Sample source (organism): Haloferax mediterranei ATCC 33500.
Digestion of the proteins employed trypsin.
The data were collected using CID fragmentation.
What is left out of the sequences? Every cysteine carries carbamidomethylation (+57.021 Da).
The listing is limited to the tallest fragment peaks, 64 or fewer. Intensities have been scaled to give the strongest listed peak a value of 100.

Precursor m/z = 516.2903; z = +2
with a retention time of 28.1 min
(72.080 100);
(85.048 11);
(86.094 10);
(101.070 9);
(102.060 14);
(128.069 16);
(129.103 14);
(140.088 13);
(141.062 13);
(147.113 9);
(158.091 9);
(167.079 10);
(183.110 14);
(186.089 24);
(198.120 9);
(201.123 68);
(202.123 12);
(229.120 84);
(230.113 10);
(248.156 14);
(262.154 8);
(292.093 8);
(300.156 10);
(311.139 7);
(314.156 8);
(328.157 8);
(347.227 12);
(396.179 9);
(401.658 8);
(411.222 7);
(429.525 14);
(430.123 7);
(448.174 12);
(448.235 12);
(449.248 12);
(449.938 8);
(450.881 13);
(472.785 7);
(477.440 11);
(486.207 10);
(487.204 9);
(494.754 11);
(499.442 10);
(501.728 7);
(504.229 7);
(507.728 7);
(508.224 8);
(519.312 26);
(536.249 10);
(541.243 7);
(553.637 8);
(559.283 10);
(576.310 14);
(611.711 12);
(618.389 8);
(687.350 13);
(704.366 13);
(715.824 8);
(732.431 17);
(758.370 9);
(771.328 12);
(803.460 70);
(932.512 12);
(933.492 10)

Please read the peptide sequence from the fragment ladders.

The precursor ion at m/z 516.2903 carries charge 2+, so its neutral mass is 1030.566 Da.

The y ladder begins at 19.018 (water plus a proton) and is read from the C-terminus:
y1 147.113: +128.095 = K
y2 248.156: +101.043 = T
y3 347.227: +99.071 = V
y5 519.312: +172.085 = a mass that would fit A + T
y6 618.389: +99.077 = V
y7 732.431: +114.042 = N
y8 803.460: +71.029 = A
y9 932.512: +129.052 = E
Step from the final y ion to the whole peptide (MH+): 99.06 = V

b-ion series, N-terminus onward, starting at 1.007 (a proton):
b2 229.120: +228.113 = a mass that would fit D + L/I, or E + V, or M + P
b3 300.156: +71.036 = A

Combined: VEANV{172.085}VTK. These steps give only the mass of each gap.

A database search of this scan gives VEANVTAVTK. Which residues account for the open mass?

Gap 172.085 -> TA (172.085)
Peptide mass: 1030.566 Da (calculated).

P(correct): 99%
Annotated peaks: y1 147.11, y2 248.16, y3 347.23, y5 519.31, y6 618.39, y7 732.43, y8 803.46, y9 932.51, b2 229.12, b3 300.16, y1-H2O 129.10, a2 201.12, int(AN-CO) 158.09, int(AN) 186.09, V immonium 72.08